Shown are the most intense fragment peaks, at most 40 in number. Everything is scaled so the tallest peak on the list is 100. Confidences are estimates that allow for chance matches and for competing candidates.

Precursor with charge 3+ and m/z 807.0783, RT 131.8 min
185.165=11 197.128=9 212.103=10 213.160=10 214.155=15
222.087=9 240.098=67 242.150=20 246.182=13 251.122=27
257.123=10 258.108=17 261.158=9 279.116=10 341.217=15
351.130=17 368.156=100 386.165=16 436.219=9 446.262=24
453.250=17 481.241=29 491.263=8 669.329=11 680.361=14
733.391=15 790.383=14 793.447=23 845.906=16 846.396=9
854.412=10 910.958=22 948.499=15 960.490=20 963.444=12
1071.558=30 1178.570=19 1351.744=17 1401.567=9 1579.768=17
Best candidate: EQQIVIQSSGGLSKDDIENMVK picked at isotope +1
Confidence: fairly high, 90%
Mods: none | Calculated monoisotopic mass: 2417.2108 Da | Bond coverage: 11 of 21 | Protein match: Stress-70 protein, mitochondrial (HSPA9, P38646) | Residues: 542-563 | Protein's organism: Homo sapiens | Precursor neutral mass: 2418.213 Da (M+1 peak)
Fragment ions:
m/z 246.182: y2 +VK
m/z 491.263: y4 +NM
m/z 733.391: y6 +IE
m/z 963.444: y8 +DD
m/z 1178.570: y10 +SK
m/z 1579.768: y15
m/z 790.383: y15++
m/z 854.412: y16++ +Q
m/z 910.958: y17++ +I
m/z 960.490: y18++ +V
m/z 258.108: b2 +EQ
m/z 386.165: b3 +Q
m/z 845.906: y16-NH3++
m/z 240.098: b2-H2O
m/z 368.156: b3-H2O
m/z 481.241: b4-H2O
m/z 185.165: IV-CO internal
m/z 213.160: IV internal
m/z 214.155: QI-CO internal
m/z 242.150: QI internal
m/z 257.123: QQ internal
m/z 341.217: QIV internal

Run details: The sample under study is from Homo sapiens. Experimental condition: material: colon mucosa biopsy; clinical group: rheumatoid arthritis, gastrointestinal healthy; method: label-free LC-MS/MS, Q Exactive Plus, positive DDA. The protease used was trypsin. Fragmentation used: HCD.